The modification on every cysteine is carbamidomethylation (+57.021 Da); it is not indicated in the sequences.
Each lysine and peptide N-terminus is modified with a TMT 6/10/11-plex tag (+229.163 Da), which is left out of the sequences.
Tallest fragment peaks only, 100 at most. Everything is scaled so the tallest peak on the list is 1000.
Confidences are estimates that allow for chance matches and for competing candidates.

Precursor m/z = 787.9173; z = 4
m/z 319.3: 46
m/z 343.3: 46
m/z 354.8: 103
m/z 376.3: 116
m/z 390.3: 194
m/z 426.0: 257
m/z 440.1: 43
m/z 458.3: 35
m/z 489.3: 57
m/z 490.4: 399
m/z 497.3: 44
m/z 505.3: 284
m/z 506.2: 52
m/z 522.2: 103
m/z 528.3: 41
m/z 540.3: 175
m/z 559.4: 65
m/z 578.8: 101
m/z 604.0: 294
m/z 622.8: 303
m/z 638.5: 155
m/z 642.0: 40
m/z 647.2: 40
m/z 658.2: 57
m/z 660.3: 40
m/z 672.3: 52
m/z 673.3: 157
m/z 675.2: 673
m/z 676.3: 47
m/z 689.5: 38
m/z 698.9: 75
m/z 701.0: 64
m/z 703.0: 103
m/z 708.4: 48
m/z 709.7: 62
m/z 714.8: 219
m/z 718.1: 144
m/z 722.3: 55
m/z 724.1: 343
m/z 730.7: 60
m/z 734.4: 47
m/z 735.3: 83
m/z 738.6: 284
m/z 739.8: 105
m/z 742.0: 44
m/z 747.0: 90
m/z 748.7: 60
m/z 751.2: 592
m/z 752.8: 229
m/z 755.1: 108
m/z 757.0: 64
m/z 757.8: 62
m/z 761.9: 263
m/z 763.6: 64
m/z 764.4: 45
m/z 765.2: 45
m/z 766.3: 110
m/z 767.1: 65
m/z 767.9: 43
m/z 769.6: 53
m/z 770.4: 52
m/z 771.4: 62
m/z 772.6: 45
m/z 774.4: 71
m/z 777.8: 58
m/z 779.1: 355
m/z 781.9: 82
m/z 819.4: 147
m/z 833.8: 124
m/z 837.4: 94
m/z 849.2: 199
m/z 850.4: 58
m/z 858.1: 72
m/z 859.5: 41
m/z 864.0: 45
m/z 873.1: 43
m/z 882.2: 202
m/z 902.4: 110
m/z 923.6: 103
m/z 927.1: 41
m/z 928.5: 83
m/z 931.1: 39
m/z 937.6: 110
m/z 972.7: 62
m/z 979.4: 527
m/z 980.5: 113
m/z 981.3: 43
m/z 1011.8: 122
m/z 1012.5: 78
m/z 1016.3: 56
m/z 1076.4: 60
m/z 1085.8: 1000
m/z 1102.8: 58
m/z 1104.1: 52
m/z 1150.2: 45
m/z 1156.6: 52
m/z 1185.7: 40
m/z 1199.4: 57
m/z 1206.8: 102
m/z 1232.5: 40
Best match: APAAPAAAEPQAEAPAAAASSEQSVAVKE, near certain
Mods: only the fixed ones | Formula: C130[13C]8H224N34[15N]2O47 | Precursor mass error: -1.7 ppm | Share of listed intensity explained: 38% | Source protein: Brain acid soluble protein 1 (Basp1, Q91XV3) | Residues: 198-226 | Taxon: Mus musculus | Termini: one end was not made by the enzyme
Fragment annotation: 490.4 (b9++), 505.3 (y2), 506.2 (y2 isotope), 522.2 (b4-H2O), 540.3 (b4), 604.0 (y3), 675.2 (y4), 676.3 (y4 isotope), 708.4 (b6), 738.6 (b14++), 774.4 (y5), 779.1 (b7), 837.4 (y15++), 937.6 (y17++), 979.4 (b9), 980.5 (b9 isotope), 1076.4 (b10), 1085.8 (y20++), 1185.7 (y22++)

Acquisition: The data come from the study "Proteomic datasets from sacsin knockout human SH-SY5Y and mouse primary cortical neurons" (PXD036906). Sample organism: Mus musculus. Proteolysis was carried out with trypsin. MS2 fragmentation method: CID. Fragment tolerance: 0.5 m/z.